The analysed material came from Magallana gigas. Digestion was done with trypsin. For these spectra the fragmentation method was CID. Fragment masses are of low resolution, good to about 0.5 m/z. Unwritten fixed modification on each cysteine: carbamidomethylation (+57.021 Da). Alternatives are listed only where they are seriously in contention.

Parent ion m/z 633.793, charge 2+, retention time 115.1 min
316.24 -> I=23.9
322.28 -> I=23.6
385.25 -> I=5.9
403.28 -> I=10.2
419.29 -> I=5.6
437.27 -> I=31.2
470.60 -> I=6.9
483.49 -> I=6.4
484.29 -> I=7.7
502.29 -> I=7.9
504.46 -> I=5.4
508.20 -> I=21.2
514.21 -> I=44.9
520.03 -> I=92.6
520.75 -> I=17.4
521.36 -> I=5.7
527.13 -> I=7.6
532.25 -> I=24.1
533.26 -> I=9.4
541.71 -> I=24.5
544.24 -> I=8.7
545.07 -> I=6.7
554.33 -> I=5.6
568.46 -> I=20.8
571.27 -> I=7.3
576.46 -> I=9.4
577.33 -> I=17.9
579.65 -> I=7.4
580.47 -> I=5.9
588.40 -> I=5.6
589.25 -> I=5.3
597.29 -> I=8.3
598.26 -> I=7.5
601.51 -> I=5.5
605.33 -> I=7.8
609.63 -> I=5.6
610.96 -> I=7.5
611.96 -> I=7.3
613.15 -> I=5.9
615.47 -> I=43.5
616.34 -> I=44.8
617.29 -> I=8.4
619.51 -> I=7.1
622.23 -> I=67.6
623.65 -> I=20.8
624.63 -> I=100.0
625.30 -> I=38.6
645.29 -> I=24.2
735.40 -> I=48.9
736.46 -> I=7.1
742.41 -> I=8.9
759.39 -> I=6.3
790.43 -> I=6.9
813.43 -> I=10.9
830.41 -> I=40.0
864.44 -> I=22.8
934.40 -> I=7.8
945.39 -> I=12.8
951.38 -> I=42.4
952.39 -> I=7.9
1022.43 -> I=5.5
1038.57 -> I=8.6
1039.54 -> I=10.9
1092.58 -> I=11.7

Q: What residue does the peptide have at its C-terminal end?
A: Arginine (R).

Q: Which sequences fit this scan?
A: (ac)-AAMSELNADFR
Confidence in the match: almost certain
Competing matches: n/a

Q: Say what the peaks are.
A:
624.63: parent-H2O 2+
622.23: y5
735.40: y6
514.21: b5-H2O
951.38: y8
830.41: b8
437.27: y3
541.71: y9 2+
645.29: b6
532.25: b5
316.24: b3
322.28: y2
864.44: y7
508.20: y4
568.46: y10-H2O 2+
577.33: y10 2+
945.39: b9
1092.58: b10
813.43: b8-NH3
403.28: b4
533.26: b5 isotope
742.41: b7-NH3
952.39: y8 isotope
605.33: y5-NH3
934.40: y8-NH3
736.46: y6 isotope
759.39: b7
385.25: b4-H2O
419.29: y3-H2O

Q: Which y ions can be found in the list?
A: y2, y3, y4, y5, y6, y7, y8, y9 and y10.

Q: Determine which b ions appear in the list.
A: b3, b4, b5, b6, b7, b8, b9 and b10.

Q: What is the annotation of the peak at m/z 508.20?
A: You are looking at y4 at m/z 508.20, which corresponds to the last 4 residues (ADFR), charge 1+.